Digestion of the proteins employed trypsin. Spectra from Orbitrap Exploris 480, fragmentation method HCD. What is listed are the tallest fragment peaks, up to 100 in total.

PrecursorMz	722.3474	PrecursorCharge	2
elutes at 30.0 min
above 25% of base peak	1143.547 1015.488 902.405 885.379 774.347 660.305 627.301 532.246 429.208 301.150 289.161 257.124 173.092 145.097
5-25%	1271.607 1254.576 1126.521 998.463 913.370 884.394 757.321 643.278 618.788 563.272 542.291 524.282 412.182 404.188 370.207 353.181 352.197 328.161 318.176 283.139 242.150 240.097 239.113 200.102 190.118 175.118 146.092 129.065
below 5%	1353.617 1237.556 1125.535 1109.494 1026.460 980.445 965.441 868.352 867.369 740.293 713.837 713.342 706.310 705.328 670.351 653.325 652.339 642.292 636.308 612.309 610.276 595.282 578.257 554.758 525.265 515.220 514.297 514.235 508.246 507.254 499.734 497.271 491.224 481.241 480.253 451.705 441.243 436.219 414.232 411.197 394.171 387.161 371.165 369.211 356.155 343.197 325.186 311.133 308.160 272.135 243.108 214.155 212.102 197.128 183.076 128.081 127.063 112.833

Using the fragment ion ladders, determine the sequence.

From precursor m/z 722.3474 and charge 2+, the neutral mass comes to 1442.680 Da.

y series, C-terminal end first, starting from the mass of water plus a proton (19.018):
y1 175.118: +156.100 = R
y2 289.161: +114.043 = N
y3 404.188: +115.027 = D
y4 532.246: +128.058 = Q
y5 660.305: +128.059 = Q
y6 774.347: +114.042 = N
y7 902.405: +128.058 = Q
y8 1015.488: +113.083 = L/I
y9 1143.547: +128.059 = Q
y10 1271.607: +128.060 = Q
MH+ exceeds the last y ion by 172.08, corresponding to a gap, perhaps A + T

b ladder as read from the N-terminus, with a proton (1.007) as the base:
b2 173.092: +172.085 = a gap, perhaps A + T
b3 301.150: +128.058 = Q
b4 429.208: +128.058 = Q
b5 542.291: +113.083 = L/I
b6 670.351: +128.060 = Q

That gives [172.085 Da]QQLQNQQDNR; these steps do not settle the rest. Each L may be isoleucine.

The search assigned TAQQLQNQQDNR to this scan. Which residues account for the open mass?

172.085 = TA (calculated 172.085)
Peptide mass: 1442.686 Da (calculated).

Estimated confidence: confident
Fragment matches:
145.097  a2
173.092  b2
175.118  y1
200.102  AQ internal
214.155  QL-CO internal
242.150  QL internal
243.108  QN internal
257.124  QQ internal
272.135  y2-NH3
283.139  b3-H2O
289.161  y2
301.150  b3
328.161  AQQ internal
370.207  QQL internal
371.165  QNQ internal
387.161  y3-NH3
404.188  y3
411.197  b4-H2O
412.182  b4-NH3
429.208  b4
441.243  AQQL internal
451.705  y7^2+
499.734  y8-NH3^2+
508.246  y8^2+
514.235  y4-H2O
514.297  a5
515.220  y4-NH3
524.282  b5-H2O
525.265  b5-NH3
532.246  y4
542.291  b5
563.272  y9-H2O^2+
627.301  y10-H2O^2+
636.308  y10^2+
642.292  y5-H2O
643.278  y5-NH3
652.339  b6-H2O
653.325  b6-NH3
660.305  y5
670.351  b6
713.342  parent-H2O^2+
713.837  parent-NH3^2+
757.321  y6-NH3
774.347  y6
884.394  y7-H2O
885.379  y7-NH3
902.405  y7
998.463  y8-NH3
1015.488  y8
1125.535  y9-H2O
1126.521  y9-NH3
1143.547  y9
1254.576  y10-NH3
1271.607  y10